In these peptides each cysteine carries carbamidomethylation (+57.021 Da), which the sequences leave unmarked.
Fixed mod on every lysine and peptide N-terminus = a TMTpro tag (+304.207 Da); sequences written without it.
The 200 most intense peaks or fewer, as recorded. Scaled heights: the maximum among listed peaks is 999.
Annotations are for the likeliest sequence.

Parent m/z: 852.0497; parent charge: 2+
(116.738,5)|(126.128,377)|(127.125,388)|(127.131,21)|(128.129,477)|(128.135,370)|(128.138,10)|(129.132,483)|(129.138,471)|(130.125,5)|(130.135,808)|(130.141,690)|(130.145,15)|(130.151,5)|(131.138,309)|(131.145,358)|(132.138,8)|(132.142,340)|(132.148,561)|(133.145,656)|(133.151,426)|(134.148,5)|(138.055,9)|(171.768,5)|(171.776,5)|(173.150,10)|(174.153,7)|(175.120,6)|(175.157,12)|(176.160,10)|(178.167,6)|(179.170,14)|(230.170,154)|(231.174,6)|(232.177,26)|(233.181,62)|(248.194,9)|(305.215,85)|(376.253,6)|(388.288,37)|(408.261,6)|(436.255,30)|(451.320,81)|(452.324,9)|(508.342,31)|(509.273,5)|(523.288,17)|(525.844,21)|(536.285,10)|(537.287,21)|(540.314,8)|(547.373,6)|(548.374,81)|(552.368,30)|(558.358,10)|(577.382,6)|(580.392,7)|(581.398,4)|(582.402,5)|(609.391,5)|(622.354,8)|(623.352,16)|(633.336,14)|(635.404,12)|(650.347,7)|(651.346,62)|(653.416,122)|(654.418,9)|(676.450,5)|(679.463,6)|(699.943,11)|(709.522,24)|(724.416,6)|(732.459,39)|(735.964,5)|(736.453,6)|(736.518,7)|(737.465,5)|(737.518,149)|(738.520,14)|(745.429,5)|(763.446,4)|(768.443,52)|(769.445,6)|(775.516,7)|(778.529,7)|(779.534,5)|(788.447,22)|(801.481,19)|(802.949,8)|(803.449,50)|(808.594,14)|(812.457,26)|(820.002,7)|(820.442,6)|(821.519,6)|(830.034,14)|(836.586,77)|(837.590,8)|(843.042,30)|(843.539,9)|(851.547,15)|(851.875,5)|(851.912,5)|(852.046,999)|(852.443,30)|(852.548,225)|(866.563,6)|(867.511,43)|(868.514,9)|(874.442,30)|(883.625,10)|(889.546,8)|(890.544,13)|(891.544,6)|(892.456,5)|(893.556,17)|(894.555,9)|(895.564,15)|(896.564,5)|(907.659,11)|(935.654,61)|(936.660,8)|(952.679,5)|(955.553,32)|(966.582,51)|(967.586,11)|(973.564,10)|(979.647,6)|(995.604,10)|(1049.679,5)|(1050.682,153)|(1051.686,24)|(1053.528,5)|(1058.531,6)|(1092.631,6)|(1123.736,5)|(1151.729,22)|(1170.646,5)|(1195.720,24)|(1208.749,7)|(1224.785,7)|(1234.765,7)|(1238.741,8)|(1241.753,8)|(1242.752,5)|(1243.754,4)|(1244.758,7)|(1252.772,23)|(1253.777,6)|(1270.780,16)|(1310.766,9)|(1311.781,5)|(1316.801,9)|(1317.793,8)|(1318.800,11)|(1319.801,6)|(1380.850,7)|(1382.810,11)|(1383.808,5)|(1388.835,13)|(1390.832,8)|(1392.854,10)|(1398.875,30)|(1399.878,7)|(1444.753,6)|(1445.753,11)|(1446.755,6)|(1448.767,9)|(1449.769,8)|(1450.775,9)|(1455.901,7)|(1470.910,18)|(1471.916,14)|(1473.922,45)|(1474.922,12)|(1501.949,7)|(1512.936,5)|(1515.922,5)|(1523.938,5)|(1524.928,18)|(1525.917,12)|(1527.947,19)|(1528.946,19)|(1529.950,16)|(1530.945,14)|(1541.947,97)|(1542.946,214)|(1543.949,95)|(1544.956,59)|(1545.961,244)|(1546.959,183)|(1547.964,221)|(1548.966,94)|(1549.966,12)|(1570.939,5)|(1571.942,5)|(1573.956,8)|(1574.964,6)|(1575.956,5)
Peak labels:
- 451.320: y_1+ +K
- 552.368: y_2+ +T
- 653.416: y_3+ +T
- 768.443: y_4+ +D
- 867.511: y_5+ +V
- 966.582: y_6+ +V
- 737.518: b_1+ +K
- 836.586: b_2+ +V
- 935.654: b_3+ +V
- 1050.682: b_4+ +D
- 525.844: b_4++
- 1151.729: b_5+ +T
- 1252.772: b_6+ +T
- 635.404: y_3-H2O+
- 1234.765: b_6-H2O+
- 709.522: a_1+
- 808.594: a_2+
- 907.659: a_3+
- 1123.736: a_5+
- 1224.785: a_6+
- 843.042: precursor-H2O++
- 852.046: precursor++
- 305.215: intact tag
- 126.128: tag reporter
- 127.125: tag reporter
- 127.131: tag reporter
- 128.129: tag reporter
- 128.135: tag reporter
- 128.138: tag reporter
- 129.132: tag reporter
- 129.138: tag reporter
- 130.135: tag reporter
- 130.141: tag reporter
- 130.145: tag reporter
- 131.138: tag reporter
- 131.145: tag reporter
- 132.138: tag reporter
- 132.142: tag reporter
- 132.148: tag reporter
- 133.145: tag reporter
- 133.151: tag reporter
- 134.148: tag reporter
- 452.324: y_1+ M+1
- 654.418: y_3+ M+1
- 738.520: b_1+ M+1
- 769.445: y_4+ M+1
- 837.590: b_2+ M+1
- 843.539: precursor-H2O++ M+1
- 852.548: precursor++ M+1
- 868.514: y_5+ M+1
- 936.660: b_3+ M+1
- 967.586: y_6+ M+1
- 1051.686: b_4+ M+1
- 1253.777: b_6+ M+1
Putative peptide: KVVDTTK (almost certain)
Modified residues: only the fixed ones
Chemical formula: C58[13C]21H138N12[15N]6O21
Calculated mass: 1702.0811 Da
Mass error: +2.2 ppm
Matched intensity: 75%
Cleavages seen: 6 of 6
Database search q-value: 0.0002
Protein: Treacle protein (TCOF1, Q13428)
Taxon: Homo sapiens
Observed mass: 1702.085 Da

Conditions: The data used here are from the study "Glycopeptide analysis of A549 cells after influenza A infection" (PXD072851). Host proteins cross-linked to influenza A haemagglutinin were knocked down by siRNA in A549 cells, and the effect on the host proteome and on haemagglutinin glycosylation after infection was measured. Full proteome and glycopeptide-enriched samples were TMT-labelled, pooled and pre-fractionated before LC-MS/MS; these runs are full-proteome fractions of one TMT set. Conditions of this sample: organism: Homo sapiens; influenza A virus; strain: A549; material: cells; fraction: F13. Proteins were digested with trypsin. Fragmentation: HCD.